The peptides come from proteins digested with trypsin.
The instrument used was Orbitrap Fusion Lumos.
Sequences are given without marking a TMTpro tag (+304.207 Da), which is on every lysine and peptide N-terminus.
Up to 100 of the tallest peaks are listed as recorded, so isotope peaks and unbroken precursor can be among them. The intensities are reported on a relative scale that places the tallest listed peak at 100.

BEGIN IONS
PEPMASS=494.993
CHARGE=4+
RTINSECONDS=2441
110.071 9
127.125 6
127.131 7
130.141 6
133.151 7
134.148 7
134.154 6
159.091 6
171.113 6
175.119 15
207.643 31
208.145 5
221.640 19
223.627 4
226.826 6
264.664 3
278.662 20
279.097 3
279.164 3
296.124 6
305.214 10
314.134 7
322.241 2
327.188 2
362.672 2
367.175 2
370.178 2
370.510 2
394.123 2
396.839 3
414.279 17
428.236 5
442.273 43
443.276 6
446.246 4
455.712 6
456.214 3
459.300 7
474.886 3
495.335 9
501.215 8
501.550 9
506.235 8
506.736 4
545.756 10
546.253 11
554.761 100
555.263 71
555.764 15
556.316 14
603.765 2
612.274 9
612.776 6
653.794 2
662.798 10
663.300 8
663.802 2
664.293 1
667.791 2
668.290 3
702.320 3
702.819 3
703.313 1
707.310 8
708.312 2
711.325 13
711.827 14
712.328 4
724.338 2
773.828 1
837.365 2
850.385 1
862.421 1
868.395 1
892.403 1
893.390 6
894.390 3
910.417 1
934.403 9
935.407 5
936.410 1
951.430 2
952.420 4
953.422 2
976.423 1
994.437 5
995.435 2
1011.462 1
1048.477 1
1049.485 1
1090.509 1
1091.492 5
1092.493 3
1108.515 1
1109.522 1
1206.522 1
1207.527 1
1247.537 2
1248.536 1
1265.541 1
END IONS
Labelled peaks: 175.119 y1, 446.246 y3, 223.627 y3²⁺, 724.338 y5, 362.672 y5²⁺, 910.417 y6, 455.712 y6²⁺, 1011.462 y7, 506.235 y7²⁺, 1108.515 y8, 554.761 y8²⁺, 370.178 y8³⁺, 612.274 y9²⁺, 662.798 y10²⁺, 711.325 y11²⁺, 442.273 b1, 221.640 b1²⁺, 556.316 b2, 278.662 b2²⁺, 327.188 b3²⁺, 428.236 y3-H2O, 707.310 y5-NH3, 892.403 y6-H2O, 893.390 y6-NH3, 994.437 y7-NH3, 1090.509 y8-H2O, 1091.492 y8-NH3, 545.756 y8-H2O²⁺, 546.253 y8-NH3²⁺, 1206.522 y9-NH3, 603.765 y9-NH3²⁺, 653.794 y10-H2O²⁺, 702.320 y11-H2O²⁺, 702.819 y11-NH3²⁺, 414.279 a1, 279.097 int YD, 296.124 int PTD-H2O, 314.134 int PTD, 110.071 imm H, 159.091 imm W, 305.214 tag ion, 127.125 reporter ion, 127.131 reporter ion, 130.141 reporter ion, 133.151 reporter ion, 134.148 reporter ion, 134.154 reporter ion, 279.164 b2²⁺ isotope, 370.510 y8³⁺ isotope, 443.276 b1 isotope, 456.214 y6²⁺ isotope, 506.736 y7²⁺ isotope, 555.263 y8²⁺ isotope, 555.764 y8²⁺ 2nd isotope, 612.776 y9²⁺ isotope, 663.300 y10²⁺ isotope, 663.802 y10²⁺ 2nd isotope, 708.312 y5-NH3 isotope, 711.827 y11²⁺ isotope, 712.328 y11²⁺ 2nd isotope, 894.390 y6-NH3 isotope, 995.435 y7-NH3 isotope, 1092.493 y8-NH3 isotope, 1109.522 y8 isotope, 1207.527 y9-NH3 isotope
Top hit: HNPTDPTWYDRDR
Confidence in the match: confident
Mods: only the fixed ones | Theoretical neutral mass: 1975.9461 Da | Order not fixed by the main ion series: Y9-D10, R11-D12